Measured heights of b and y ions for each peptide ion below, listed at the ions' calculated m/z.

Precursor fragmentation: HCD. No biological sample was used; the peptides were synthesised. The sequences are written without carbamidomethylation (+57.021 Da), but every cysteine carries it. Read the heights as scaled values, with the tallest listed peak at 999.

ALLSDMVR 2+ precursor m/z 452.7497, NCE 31
175.119,190 "y1" | 185.128,390 "b2" |
274.187,20 "y2" | 298.213,10 "b3" |
405.228,250 "y3" | 520.255,180 "y4" |
607.287,829 "y5" | 720.371,999 "y6" |
833.455,30 "y7"

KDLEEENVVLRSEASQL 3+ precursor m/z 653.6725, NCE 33
132.102,999 "y1" | 244.129,270 "b2" |
260.160,130 "y2" | 347.193,50 "y3" |
357.213,230 "b3" | 372.674,20 "b6++" |
429.696,80 "b7++" | 479.230,60 "b8++" |
486.256,230 "b4" | 615.298,200 "b5" |
663.357,140 "b11++" | 706.873,60 "b12++" |
744.341,220 "b6" | 771.394,450 "b13++" |
790.405,70 "y7" | 806.912,440 "b14++" |
850.429,360 "b15++" | 858.384,480 "b7" |
903.489,170 "y8" | 914.458,150 "b16++" |
957.452,320 "b8" | 1002.558,130 "y9" |
1056.521,90 "b9" | 1169.605,30 "b10"

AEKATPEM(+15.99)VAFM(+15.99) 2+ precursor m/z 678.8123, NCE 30
166.053,849 "y1" | 201.087,50 "b2" |
313.122,999 "y2" | 329.182,50 "b3" |
384.159,210 "y3" | 400.219,120 "b4" |
437.702,240 "b8++" | 487.237,120 "b9++" |
501.267,420 "b5" | 522.755,60 "b10++" |
596.289,30 "b11++" | 630.263,30 "y5" |
727.362,60 "b7" | 856.358,330 "y7" |
874.398,140 "b8" | 957.406,30 "y8" |
973.466,130 "b9" | 1044.503,270 "b10" |
1191.571,120 "b11"

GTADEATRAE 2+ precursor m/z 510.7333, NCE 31
148.060,90 "y1" | 159.076,310 "b2" |
219.098,70 "y2" | 345.140,80 "b4" |
375.199,160 "y3" | 476.246,480 "y4" |
547.283,969 "y5" | 676.326,859 "y6" |
791.353,999 "y7" | 802.369,50 "b8" |
862.390,779 "y8"

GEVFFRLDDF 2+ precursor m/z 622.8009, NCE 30
166.086,190 "y1" | 187.071,669 "b2" |
281.113,130 "y2" | 286.140,320 "b3" |
433.208,30 "b4" | 480.235,30 "y7++" |
665.325,190 "y5" | 736.378,50 "b6" |
812.394,719 "y6" | 849.462,40 "b7" |
959.462,999 "y7" | 964.489,120 "b8" |
1058.531,260 "y8" | 1079.516,150 "b9"

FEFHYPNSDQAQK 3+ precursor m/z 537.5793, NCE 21
147.113,88 "y1" | 275.171,29 "y2" |
277.118,382 "b2" | 295.151,15 "y5++" |
338.667,73 "y6++" | 346.208,59 "y3" |
362.658,73 "b5++" | 411.184,29 "b6++" |
444.215,279 "y8++" | 468.206,206 "b7++" |
474.267,132 "y4" | 511.722,73 "b8++" |
525.746,103 "y9++" | 561.246,88 "b4" |
569.235,132 "b9++" | 589.294,147 "y5" |
594.276,44 "y10++" | 633.265,44 "b10++" |
667.810,999 "y11++" | 676.326,206 "y6" |
724.309,191 "b5" | 732.331,309 "y12++" |
790.369,44 "y7" | 887.422,88 "y8" |
935.405,29 "b7" | 1050.485,29 "y9"